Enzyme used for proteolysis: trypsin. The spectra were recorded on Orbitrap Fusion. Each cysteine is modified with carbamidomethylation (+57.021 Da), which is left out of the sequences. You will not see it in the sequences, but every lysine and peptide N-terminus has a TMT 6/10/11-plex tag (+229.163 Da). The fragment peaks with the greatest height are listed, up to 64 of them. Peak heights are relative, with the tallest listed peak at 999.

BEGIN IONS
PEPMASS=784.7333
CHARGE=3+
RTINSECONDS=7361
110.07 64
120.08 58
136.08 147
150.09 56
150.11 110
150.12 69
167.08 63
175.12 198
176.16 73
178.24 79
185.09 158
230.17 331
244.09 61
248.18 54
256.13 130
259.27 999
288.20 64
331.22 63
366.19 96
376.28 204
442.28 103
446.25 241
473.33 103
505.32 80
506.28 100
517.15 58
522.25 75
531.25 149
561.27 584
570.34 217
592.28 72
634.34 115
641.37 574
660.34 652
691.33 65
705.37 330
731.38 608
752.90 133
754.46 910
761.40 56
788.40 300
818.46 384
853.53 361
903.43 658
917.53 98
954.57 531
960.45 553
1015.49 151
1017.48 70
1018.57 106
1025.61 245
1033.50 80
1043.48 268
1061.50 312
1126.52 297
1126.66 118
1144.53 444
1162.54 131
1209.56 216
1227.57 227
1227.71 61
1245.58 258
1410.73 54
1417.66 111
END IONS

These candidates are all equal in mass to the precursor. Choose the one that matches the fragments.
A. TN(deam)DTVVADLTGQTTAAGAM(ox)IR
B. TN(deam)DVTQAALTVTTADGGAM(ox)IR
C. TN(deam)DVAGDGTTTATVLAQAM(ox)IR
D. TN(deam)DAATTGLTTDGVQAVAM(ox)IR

Option C. Matched b and y ions stand at 9 for A, 8 for B, 18 for C and 6 for D.

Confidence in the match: 99%
Fragment annotation:
| m/z | ion |
|---|---|
| 175.12 | y1 |
| 230.17 | intact tag |
| 244.09 | int AGD |
| 288.20 | y2 |
| 331.22 | b1 |
| 442.28 | y4-CH4SO |
| 446.25 | b2 |
| 506.28 | y4 |
| 561.27 | b3 |
| 570.34 | y5-CH4SO |
| 634.34 | y5 |
| 641.37 | y6-CH4SO |
| 660.34 | b4 |
| 705.37 | y6 |
| 731.38 | b5 |
| 754.46 | y7-CH4SO |
| 788.40 | b6 |
| 818.46 | y7 |
| 853.53 | y8-CH4SO |
| 903.43 | b7 |
| 917.53 | y8 |
| 954.57 | y9-CH4SO |
| 960.45 | b8 |
| 1018.57 | y9 |
| 1025.61 | y10-CH4SO |
| 1033.50 | a9 |
| 1043.48 | b9-H2O |
| 1061.50 | b9 |
| 1126.66 | y11-CH4SO |
| 1144.53 | b10-H2O |
| 1162.54 | b10 |
| 1227.71 | y12-CH4SO |
| 1245.58 | b11-H2O |
| 1417.66 | b13-H2O |